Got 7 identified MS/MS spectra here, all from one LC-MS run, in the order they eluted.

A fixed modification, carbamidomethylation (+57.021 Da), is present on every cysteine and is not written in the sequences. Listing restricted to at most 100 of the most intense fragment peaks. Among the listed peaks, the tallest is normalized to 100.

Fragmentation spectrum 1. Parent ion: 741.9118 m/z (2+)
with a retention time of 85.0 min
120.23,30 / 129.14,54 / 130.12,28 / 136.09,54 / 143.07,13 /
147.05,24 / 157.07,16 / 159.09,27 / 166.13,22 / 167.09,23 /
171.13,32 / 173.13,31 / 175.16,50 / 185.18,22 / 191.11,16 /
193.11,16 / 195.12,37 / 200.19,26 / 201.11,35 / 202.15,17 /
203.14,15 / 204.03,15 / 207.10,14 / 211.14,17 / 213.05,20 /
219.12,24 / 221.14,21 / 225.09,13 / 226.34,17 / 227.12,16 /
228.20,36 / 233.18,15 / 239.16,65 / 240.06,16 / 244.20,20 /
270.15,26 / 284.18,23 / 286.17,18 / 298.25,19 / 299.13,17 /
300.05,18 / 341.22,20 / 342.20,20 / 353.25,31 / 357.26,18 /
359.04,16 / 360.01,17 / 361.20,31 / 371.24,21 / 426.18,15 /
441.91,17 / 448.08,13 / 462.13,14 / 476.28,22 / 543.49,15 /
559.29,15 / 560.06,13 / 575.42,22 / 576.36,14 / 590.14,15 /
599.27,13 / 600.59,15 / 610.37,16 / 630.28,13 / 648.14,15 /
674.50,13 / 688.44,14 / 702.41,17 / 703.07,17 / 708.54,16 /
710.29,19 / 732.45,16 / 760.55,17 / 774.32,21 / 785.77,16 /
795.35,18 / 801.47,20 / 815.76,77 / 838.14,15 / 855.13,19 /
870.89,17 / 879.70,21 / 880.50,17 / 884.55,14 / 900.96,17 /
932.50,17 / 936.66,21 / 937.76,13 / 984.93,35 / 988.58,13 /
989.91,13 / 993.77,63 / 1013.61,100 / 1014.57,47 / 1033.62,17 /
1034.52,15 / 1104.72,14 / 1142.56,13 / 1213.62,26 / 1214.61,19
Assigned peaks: 175.16 is y1 +R | 361.20 is y3 +VS | 476.28 is y4 +D | 575.42 is y5 +V | 688.44 is y6 +L | 801.47 is y7 +L | 1013.61 is y9 +PD | 1142.56 is y10 +E | 1213.62 is y11 +A | 171.13 is b2 +LG | 270.15 is b3 +V | 341.22 is b4 +A | 795.35 is b8 | 157.07 is y1-H2O | 143.07 is a2 | 1014.57 is y9 isotope | 1214.61 is y11 isotope
What it could be:
- LGVAEPDLLVDVSR | very strong, 99%

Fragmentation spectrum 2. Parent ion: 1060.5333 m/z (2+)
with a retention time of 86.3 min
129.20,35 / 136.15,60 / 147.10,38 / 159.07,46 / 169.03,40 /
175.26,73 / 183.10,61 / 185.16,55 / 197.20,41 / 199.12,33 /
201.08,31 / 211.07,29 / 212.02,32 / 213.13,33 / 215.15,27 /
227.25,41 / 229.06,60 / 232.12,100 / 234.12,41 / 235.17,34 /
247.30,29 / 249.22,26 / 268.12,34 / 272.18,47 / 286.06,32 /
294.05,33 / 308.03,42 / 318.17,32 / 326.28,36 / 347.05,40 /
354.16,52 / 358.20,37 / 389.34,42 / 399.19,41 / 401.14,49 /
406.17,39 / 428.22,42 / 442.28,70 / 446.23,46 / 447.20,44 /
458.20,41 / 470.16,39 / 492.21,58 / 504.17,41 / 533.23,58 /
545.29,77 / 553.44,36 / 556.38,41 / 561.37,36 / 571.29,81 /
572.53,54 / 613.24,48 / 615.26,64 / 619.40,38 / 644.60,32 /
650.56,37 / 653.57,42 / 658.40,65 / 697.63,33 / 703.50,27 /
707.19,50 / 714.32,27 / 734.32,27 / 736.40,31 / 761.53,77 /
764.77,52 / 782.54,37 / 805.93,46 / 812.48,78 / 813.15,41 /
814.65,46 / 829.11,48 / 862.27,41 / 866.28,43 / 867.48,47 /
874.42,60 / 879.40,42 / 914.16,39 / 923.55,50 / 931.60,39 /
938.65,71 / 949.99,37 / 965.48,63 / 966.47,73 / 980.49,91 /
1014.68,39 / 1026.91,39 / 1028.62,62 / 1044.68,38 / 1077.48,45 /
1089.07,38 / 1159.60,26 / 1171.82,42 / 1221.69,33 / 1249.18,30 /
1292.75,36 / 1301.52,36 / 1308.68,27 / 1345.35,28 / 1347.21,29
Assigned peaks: 175.26 is y1 +R | 232.12 is y2 +G | 347.05 is y3 +D | 446.23 is y4 +V | 545.29 is y5 +V | 658.40 is y6 +I | 923.55 is y9 +GHA | 980.49 is y10 +G | 1221.69 is y12 +QL | 1292.75 is y13 +A | 703.50 is y14^2+ +I | 215.15 is y2-NH3 | 354.16 is a3
What it could be:
- FSFEM[Oxidation]GIAQLGGHAIVVDGR | very strong, 99%

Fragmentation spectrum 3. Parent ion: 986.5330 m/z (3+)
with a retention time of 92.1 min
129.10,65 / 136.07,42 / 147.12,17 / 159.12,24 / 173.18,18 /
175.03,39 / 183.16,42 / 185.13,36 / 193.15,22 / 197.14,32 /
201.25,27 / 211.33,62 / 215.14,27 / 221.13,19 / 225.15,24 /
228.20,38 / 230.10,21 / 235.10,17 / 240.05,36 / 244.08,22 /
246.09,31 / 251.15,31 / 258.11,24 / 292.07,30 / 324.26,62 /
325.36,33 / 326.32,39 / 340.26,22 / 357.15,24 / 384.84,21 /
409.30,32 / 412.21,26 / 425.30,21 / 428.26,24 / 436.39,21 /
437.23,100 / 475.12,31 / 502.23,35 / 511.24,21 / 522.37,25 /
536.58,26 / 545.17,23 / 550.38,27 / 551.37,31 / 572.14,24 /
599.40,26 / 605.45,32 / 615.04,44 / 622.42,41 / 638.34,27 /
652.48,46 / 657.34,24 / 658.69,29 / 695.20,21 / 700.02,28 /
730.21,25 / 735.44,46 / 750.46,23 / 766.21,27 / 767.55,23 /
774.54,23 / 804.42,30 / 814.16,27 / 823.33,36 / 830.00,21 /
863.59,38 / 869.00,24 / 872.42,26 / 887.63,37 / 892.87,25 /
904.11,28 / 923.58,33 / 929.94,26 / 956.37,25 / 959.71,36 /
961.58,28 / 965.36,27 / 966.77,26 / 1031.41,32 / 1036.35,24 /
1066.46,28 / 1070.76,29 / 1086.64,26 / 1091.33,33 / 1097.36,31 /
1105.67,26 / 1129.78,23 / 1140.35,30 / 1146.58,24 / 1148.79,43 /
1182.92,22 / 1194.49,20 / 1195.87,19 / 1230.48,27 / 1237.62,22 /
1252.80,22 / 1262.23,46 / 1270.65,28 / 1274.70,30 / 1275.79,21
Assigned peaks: 175.03 is y1 +R | 246.09 is y2 +A | 475.12 is y4 +QT | 622.42 is y5 +F | 735.44 is y6 +I | 872.42 is y7 +H | 959.71 is y8 +S | 1036.35 is y19^2+ | 211.33 is b2 +LP | 324.26 is b3 +L | 437.23 is b4 +L | 550.38 is b5 +I | 887.63 is b8 +LHS | 228.20 is y2-H2O | 193.15 is b2-H2O | 183.16 is a2
What it could be:
- LPLLILHSPTDNTVGIENASHIFQTAR | strong, 90%

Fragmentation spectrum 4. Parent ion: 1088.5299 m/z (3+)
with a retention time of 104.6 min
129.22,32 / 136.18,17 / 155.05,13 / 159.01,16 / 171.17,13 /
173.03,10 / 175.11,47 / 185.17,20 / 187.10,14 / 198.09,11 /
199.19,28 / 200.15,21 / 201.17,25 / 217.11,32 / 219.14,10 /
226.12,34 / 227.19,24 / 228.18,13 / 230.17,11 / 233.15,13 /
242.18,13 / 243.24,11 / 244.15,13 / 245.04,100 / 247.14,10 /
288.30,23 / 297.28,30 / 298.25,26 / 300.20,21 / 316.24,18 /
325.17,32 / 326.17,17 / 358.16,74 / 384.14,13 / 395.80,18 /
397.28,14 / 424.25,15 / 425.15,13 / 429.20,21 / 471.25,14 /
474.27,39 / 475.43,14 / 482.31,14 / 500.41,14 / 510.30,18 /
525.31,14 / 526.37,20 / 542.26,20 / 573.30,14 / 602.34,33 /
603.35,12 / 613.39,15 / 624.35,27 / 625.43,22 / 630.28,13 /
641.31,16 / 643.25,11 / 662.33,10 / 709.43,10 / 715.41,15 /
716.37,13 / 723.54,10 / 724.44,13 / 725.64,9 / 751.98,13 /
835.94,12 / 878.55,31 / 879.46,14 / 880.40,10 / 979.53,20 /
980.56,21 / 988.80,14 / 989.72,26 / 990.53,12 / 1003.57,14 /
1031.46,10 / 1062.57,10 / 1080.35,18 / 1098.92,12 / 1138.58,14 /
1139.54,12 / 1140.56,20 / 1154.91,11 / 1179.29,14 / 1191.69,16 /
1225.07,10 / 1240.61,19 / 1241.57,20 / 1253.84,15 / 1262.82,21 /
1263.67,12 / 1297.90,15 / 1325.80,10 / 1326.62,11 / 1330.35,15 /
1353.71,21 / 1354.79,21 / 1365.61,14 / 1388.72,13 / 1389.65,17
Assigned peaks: 175.11 is y1 +R | 288.30 is y2 +L | 474.27 is y3 +W | 602.34 is y4 +Q | 715.41 is y5 +L | 878.55 is y6 +Y | 979.53 is y7 +T | 1326.62 is y10 +AEM[Oxidation] | 245.04 is b2 +DE | 358.16 is b3 +I | 471.25 is b4 +I | 542.26 is b5 +A | 613.39 is b6 +A | 630.28 is b12^2+ | 1241.57 is b12-H2O | 217.11 is a2 | 136.18 is Y immonium | 159.01 is W immonium | 475.43 is y3 isotope | 603.35 is y4 isotope | 879.46 is y6 isotope
What it could be:
- DEIIAAM[Oxidation]AQTAKPYFGDVAEM[Oxidation]TYLQWLR | very strong, 99%

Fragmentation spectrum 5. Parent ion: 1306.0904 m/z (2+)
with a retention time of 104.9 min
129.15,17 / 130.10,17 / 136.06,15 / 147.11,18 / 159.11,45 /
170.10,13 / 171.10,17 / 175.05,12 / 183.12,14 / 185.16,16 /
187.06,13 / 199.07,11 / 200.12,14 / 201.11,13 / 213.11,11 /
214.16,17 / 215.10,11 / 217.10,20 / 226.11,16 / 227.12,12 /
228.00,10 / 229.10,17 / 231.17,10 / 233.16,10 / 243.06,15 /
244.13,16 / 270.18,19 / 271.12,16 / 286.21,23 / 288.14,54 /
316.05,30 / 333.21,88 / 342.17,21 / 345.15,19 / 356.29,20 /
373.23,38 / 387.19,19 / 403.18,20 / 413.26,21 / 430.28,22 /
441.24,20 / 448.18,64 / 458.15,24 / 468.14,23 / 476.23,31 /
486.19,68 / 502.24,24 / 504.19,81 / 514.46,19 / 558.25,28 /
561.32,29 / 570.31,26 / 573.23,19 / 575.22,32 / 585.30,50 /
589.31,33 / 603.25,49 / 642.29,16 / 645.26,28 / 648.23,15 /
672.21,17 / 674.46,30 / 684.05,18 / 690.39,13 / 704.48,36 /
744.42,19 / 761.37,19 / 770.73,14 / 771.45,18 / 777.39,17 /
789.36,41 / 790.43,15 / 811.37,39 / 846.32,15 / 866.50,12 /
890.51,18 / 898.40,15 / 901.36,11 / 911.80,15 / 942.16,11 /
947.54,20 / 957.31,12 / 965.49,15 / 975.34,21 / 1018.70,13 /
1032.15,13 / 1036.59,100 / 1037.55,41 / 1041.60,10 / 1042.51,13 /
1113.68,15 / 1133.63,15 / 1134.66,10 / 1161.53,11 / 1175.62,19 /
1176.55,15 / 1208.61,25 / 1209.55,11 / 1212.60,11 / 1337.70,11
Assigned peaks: 147.11 is y1 +K | 333.21 is y2 +W | 448.18 is y3 +D | 561.32 is y4 +I | 674.46 is y5 +L | 811.37 is y6 +H | 1036.59 is y8 +PQ | 1208.61 is y10 +GD | 1337.70 is y11 +E | 217.10 is b2 +TD | 504.19 is b5 +DGD | 603.25 is b6 +V | 789.36 is b7 +W | 975.34 is b8 +W | 1161.53 is b10 +EG | 129.15 is y1-H2O | 430.28 is y3-H2O | 1133.63 is y9-H2O | 199.07 is b2-H2O | 486.19 is b5-H2O | 585.30 is b6-H2O | 957.31 is b8-H2O | 476.23 is a5 | 575.22 is a6 | 761.37 is a7 | 159.11 is W immonium | 790.43 is b7 isotope | 1037.55 is y8 isotope | 1134.66 is y9-H2O isotope | 1209.55 is y10 isotope
What it could be:
- TDDGDVWWEGLEGDPQHLIDWK | very strong, 99%

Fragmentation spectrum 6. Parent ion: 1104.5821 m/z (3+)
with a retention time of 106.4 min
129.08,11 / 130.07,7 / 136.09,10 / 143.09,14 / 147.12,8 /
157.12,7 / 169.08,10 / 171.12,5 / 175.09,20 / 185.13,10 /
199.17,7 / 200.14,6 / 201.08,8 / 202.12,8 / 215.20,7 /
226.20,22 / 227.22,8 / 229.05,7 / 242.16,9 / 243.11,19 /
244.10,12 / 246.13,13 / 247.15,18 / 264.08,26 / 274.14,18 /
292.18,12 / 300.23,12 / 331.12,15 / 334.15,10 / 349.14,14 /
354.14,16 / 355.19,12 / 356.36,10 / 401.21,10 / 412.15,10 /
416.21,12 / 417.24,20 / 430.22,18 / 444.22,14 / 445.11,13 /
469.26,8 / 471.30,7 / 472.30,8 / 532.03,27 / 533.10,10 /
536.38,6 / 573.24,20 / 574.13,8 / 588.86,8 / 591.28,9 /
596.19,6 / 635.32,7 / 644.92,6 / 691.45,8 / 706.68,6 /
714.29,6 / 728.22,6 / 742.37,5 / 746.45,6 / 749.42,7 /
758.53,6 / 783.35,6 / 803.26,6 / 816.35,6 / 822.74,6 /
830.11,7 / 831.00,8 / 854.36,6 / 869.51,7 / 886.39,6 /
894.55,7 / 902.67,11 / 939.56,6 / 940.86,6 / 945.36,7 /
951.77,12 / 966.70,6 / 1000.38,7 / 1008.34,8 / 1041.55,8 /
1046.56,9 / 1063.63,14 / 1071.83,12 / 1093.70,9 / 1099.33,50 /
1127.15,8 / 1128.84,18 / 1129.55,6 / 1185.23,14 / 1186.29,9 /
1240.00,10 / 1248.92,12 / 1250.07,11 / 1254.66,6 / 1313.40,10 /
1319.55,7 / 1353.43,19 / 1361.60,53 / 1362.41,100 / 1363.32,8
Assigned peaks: 175.09 is y1 +R | 430.22 is y3 +VR | 532.03 is y9^2+ | 1071.83 is y18^2+ | 1248.92 is y21^2+ +QLI | 1361.60 is y23^2+ +PQ | 292.18 is b2 +QY | 349.14 is b3 +G | 591.28 is b5 +LE | 816.35 is b7 +PQ | 157.12 is y1-H2O | 274.14 is b2-H2O | 444.22 is b4-H2O | 573.24 is b5-H2O | 264.08 is a2 | 331.12 is y2 or b3-H2O | 136.09 is Y immonium | 574.13 is b5-H2O isotope
What it could be:
- QYGLEPQQLIQILQQNNQLPAMFADVRR | strong, 90%

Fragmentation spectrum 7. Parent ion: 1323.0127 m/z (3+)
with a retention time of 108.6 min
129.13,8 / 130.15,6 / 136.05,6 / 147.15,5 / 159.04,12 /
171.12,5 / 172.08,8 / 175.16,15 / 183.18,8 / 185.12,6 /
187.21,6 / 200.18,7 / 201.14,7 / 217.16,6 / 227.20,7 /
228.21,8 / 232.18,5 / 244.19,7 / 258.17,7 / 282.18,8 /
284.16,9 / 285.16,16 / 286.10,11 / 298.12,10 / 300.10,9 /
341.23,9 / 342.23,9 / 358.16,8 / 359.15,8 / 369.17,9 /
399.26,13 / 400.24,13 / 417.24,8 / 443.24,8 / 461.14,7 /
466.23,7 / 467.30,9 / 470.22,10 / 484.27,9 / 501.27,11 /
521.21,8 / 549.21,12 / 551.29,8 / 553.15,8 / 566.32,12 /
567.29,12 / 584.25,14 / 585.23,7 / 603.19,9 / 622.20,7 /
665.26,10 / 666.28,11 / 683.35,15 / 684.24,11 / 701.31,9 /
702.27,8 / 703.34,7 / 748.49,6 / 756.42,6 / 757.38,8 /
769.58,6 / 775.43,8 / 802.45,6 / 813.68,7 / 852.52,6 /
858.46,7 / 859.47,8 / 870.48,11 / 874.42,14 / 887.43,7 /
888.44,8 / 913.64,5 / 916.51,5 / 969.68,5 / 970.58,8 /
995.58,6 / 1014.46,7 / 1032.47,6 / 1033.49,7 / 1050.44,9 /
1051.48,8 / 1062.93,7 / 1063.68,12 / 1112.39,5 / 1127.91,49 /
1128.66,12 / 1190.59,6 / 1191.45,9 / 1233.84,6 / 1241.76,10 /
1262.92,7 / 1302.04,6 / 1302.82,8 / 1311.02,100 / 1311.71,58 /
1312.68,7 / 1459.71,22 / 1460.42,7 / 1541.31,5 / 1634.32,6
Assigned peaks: 175.16 is y1 +R | 232.18 is y2 +G | 549.21 is y5 +AFV | 858.46 is y8 +PIV | 1128.66 is y10 +NR | 1241.76 is y11 +L | 813.68 is y15^2+ | 913.64 is y17^2+ +AE | 1127.91 is y21^2+ | 1233.84 is y23^2+ +PD | 1311.02 is y25^2+ +PG | 874.42 is y25^3+ | 1459.71 is y28^2+ +PAE | 172.08 is b2 +NG | 285.16 is b3 +I | 501.27 is b5 +DT | 701.31 is b7 +TV | 887.43 is b8 +W | 1050.44 is b9 +Y | 484.27 is b5-NH3 | 584.25 is b6-H2O | 683.35 is b7-H2O | 870.48 is b8-NH3 | 1032.47 is b9-H2O | 1033.49 is b9-NH3 | 859.47 is a8 | 136.05 is Y immonium | 159.04 is W immonium
What it could be:
- NGIDTTVWYPAEPGPDESVLAELGVDLNRPIVAFVGR | very strong, 99%

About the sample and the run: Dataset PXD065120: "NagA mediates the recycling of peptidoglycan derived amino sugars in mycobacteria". The sample comes from Mycolicibacterium smegmatis. The peptides result from digestion with trypsin. Analysis was carried out on Orbitrap Fusion. Fragment masses are of low resolution, good to about 0.5 m/z.